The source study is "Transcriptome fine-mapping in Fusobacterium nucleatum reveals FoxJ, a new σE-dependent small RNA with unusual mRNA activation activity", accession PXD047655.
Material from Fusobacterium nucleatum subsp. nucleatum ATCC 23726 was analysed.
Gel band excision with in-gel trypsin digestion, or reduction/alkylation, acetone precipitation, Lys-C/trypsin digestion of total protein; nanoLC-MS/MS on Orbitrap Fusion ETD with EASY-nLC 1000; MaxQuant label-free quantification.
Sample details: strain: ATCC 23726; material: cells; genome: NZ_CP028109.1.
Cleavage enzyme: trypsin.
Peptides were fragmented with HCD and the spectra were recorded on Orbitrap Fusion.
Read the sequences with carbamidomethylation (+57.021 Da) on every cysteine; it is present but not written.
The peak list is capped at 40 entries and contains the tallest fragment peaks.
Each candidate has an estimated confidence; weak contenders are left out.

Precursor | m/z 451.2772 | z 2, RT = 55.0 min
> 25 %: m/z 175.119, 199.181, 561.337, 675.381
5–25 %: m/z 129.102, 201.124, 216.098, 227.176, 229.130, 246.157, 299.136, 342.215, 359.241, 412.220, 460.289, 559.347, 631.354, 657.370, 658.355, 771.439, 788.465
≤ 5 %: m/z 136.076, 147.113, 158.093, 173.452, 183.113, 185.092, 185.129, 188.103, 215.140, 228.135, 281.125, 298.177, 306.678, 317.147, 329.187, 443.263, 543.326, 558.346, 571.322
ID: LLNTTLAR [99%]
Chemical formula: C39H72N12O12
Explained intensity: 85%
Organism: Fusobacterium nucleatum
Neutral mass: 900.540 Da
Residues whose order the peaks leave open: none
Fragment ions: 158.093 is y1-NH3, 175.119 is y1, 185.129 is int(LA), 188.103 is int(NT-CO), 199.181 is a2, 215.140 is int(TL), 216.098 is int(NT), 227.176 is b2, 228.135 is int(LN), 229.130 is y2-NH3, 246.157 is y2, 299.136 is int(NTT-H2O), 317.147 is int(NTT), 329.187 is y6-H2O 2+, 342.215 is y3-NH3, 359.241 is y3, 443.263 is y4-NH3, 460.289 is y4, 543.326 is y5-H2O, 561.337 is y5, 657.370 is y6-H2O, 658.355 is y6-NH3, 675.381 is y6, 771.439 is y7-NH3, 788.465 is y7